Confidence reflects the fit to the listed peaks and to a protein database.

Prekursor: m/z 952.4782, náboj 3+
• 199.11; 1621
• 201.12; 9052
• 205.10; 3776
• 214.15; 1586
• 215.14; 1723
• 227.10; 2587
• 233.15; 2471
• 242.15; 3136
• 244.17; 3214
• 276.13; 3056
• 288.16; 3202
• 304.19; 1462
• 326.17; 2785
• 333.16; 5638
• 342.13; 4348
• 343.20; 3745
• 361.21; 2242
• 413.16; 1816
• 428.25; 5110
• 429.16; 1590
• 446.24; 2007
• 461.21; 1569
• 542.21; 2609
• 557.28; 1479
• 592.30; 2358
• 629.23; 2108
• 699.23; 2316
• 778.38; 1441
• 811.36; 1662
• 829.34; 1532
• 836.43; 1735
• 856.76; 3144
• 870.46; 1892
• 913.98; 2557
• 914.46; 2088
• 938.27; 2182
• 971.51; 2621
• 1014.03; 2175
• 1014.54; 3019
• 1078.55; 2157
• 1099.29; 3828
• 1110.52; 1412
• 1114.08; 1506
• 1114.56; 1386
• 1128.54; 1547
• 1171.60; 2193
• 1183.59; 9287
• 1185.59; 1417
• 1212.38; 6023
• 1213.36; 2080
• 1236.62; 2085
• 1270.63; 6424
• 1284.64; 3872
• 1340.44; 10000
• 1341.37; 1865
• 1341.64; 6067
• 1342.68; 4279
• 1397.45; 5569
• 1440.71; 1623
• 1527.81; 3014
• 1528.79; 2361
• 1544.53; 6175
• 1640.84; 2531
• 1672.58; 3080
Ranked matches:
  SLSPEDAESLSVLSVASPDTANKEPSPK, probability 0.99
Mods: none | Molecular formula: C121H199N31O48 | Monoisotopic mass: 2854.4084 Da | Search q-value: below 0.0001 | Protein's organism: Callithrix jacchus | Precursor neutral mass: 2854.413 Da | Order not shown by the fragments: S1-L2, P4-E5, S9-L10, S11-V12, L13-S14, P18-D19, A21-N22, P25-S26, P27-K28
Annotation: 201.12: b2; 244.17: y2; 288.16: b3; 342.13: internal PED; 343.20: y6 2+; 413.16: internal PEDA; 428.25: y4; 429.16: internal SPED; 542.21: internal PEDAE; 557.28: y5; 592.30: y11 2+; 811.36: b8-H2O; 829.34: b8; 856.76: y25 3+; 870.46: y8; 913.98: y18 2+; 971.51: y9; 1014.03: y20 2+; 1014.54: y20 2+ isotope; 1078.55: y21 2+; 1114.08: y22 2+; 1171.60: y23 2+; 1183.59: y11; 1270.63: y12; 1284.64: y25 2+; 1341.64: y13; 1440.71: y14; 1640.84: y16

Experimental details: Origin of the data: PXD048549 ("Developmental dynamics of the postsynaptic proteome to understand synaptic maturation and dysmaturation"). The study's record names Callithrix jacchus and Mus musculus. Experimental condition: health: normal; time: adult; extract: postsynaptic density fraction. The protein sample was treated with trypsin for digestion. Instrument used: Q Exactive HF-X. Fragmentation used: HCD.